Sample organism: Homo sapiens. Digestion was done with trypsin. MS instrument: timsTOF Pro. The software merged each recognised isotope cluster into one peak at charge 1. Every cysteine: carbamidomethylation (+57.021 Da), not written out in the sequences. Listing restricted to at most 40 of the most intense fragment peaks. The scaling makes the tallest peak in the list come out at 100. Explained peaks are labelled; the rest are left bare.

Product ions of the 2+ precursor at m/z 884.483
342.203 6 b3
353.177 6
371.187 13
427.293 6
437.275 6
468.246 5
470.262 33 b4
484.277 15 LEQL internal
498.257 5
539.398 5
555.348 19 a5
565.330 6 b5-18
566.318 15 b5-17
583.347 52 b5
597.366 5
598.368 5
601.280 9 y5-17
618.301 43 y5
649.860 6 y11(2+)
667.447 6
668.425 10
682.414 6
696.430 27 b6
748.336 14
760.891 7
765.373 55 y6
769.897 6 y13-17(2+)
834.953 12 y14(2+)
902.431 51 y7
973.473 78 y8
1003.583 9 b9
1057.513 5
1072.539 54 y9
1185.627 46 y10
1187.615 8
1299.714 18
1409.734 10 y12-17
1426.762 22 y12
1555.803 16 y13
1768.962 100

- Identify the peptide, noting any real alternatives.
  VLEQLIVAHFPMQSR (0.99)

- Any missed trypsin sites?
  No, none.